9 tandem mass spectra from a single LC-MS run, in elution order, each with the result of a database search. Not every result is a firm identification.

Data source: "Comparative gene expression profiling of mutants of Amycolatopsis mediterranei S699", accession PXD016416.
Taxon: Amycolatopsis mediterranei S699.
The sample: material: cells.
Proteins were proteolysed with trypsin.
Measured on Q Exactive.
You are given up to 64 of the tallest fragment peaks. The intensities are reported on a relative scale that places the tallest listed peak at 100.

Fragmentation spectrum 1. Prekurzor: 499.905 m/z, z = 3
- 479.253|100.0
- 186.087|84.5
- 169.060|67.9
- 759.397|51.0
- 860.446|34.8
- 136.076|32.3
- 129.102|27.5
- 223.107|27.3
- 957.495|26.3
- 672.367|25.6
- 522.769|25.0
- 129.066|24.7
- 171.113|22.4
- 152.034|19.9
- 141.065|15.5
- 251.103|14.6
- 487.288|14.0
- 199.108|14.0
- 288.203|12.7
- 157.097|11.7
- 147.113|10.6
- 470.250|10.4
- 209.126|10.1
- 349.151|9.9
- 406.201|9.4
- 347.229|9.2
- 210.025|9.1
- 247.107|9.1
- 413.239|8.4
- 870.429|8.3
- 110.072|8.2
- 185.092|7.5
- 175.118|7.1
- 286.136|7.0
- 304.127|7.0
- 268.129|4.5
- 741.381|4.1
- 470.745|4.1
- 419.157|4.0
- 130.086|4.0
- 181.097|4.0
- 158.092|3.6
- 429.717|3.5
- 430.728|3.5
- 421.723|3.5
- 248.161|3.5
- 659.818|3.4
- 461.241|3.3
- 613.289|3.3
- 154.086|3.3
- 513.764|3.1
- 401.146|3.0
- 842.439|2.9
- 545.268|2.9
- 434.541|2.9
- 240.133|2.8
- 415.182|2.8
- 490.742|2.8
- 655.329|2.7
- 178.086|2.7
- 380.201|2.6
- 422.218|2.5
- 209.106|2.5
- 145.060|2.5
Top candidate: unknown

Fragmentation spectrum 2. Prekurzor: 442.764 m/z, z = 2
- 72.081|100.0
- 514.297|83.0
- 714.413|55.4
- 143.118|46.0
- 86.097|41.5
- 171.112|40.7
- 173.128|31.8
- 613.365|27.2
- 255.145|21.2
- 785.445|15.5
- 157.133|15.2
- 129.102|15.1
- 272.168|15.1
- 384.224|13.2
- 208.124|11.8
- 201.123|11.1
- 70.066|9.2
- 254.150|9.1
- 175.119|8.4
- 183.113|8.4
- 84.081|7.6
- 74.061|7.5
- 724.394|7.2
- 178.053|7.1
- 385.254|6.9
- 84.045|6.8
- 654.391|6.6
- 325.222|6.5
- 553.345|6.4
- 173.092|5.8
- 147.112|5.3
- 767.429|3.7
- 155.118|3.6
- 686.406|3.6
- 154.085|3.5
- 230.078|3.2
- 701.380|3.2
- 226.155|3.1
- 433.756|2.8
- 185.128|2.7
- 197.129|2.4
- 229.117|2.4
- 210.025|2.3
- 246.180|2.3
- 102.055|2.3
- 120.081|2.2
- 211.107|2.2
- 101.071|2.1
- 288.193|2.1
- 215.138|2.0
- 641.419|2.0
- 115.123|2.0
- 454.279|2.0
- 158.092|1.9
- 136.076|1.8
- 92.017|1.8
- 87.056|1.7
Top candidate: unknown

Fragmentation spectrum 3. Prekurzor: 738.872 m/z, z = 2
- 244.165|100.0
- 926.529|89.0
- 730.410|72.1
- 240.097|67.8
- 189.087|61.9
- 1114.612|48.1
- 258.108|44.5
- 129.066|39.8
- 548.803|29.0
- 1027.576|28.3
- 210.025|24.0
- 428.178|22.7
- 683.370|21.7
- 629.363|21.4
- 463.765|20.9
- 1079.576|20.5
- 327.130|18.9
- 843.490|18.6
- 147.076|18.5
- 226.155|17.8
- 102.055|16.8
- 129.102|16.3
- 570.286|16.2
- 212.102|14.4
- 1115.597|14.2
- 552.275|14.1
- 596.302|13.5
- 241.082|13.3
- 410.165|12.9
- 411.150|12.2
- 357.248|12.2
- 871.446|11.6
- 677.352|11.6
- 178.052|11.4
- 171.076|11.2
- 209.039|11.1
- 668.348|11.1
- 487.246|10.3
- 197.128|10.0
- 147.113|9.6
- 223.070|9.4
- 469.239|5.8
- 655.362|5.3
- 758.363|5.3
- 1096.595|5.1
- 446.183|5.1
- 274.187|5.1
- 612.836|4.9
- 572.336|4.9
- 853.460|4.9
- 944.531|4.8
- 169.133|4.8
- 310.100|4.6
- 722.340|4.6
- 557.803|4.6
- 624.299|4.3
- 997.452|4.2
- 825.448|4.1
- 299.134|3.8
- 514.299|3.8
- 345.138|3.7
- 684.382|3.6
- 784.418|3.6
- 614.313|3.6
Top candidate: no peptide assigned

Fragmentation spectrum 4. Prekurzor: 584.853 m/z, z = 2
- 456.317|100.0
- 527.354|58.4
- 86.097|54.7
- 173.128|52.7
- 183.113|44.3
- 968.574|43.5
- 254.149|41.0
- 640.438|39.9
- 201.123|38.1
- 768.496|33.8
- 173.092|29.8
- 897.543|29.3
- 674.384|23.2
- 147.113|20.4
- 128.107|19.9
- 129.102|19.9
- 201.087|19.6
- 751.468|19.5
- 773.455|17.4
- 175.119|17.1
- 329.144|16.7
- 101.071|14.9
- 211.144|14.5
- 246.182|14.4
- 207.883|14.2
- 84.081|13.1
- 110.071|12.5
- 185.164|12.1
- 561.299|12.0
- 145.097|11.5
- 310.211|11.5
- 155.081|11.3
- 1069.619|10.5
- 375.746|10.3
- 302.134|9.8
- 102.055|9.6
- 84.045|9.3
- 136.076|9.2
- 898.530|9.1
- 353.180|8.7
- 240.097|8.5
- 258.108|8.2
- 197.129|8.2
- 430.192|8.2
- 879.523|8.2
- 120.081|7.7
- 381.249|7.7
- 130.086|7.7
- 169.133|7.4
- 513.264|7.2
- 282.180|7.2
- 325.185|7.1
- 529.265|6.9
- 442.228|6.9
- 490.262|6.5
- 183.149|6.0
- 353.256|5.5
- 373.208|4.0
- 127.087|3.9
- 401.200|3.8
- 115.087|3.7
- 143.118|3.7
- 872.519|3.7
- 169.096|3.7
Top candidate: none found
Part of the spectrum fits: AAGPVVLAVTDR/2 at m/z 584.84, with 175.119 y(1), 490.262 y(4), 561.299 y(5), 674.384 y(6), 773.455 y(7), 872.519 y(8)

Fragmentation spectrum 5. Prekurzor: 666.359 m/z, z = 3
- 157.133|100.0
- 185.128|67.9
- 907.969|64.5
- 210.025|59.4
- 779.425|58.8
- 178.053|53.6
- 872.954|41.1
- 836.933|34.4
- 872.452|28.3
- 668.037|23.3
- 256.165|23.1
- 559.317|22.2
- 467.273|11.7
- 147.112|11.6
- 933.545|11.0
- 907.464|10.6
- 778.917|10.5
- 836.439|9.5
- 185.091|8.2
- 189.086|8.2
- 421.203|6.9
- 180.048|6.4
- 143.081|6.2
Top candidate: unknown

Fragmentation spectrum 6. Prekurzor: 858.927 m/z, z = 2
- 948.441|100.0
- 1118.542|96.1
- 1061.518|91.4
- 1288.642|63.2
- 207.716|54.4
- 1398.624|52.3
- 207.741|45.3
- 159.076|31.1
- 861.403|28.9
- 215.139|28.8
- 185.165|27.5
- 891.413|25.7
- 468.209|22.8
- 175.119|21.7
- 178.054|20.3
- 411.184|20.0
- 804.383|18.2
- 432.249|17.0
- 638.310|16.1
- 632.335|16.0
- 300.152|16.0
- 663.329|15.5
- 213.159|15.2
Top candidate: no peptide assigned

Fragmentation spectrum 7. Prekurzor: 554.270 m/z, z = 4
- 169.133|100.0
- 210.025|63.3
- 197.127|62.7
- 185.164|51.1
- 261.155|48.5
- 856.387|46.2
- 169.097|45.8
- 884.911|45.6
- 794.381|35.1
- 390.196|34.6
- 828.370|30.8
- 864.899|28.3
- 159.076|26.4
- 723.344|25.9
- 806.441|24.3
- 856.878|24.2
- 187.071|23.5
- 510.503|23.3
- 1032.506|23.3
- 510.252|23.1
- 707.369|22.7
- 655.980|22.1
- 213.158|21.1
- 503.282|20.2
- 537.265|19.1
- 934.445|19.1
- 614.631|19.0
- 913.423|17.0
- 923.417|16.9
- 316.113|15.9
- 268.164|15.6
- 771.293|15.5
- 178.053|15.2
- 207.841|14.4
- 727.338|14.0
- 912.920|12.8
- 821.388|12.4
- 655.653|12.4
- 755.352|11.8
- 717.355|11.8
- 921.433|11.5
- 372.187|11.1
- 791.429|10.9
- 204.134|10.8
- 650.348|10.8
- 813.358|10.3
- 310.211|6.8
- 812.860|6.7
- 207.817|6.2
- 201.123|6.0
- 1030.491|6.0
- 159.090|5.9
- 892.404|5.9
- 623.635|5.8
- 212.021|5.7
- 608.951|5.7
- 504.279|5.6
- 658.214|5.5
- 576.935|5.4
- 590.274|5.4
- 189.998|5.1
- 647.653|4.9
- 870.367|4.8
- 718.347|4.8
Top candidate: unidentified

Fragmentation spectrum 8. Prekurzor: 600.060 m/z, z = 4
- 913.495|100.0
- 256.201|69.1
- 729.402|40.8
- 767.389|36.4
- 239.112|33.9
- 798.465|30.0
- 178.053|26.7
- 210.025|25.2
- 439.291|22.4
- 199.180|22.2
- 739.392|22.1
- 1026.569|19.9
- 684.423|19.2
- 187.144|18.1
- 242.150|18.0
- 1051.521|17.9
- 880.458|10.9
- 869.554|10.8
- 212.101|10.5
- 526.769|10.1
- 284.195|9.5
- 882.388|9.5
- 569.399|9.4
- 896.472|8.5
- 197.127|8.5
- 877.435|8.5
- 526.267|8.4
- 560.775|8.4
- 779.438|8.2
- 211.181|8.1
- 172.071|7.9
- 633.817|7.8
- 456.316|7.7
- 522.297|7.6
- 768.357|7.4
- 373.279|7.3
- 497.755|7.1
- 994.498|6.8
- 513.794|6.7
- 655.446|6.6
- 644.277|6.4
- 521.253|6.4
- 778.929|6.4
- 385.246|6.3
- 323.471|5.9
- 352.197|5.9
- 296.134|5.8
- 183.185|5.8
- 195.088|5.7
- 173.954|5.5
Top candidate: no confident match

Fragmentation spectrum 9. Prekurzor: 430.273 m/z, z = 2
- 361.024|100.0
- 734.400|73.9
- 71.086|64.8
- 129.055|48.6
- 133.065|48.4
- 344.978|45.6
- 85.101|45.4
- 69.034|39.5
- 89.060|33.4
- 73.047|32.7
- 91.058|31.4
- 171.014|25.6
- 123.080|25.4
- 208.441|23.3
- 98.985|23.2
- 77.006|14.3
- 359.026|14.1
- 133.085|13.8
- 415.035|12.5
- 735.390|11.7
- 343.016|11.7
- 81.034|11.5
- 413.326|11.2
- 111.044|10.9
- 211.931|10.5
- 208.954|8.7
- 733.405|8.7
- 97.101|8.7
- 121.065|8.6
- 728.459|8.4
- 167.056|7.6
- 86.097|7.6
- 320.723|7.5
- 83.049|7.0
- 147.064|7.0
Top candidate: none found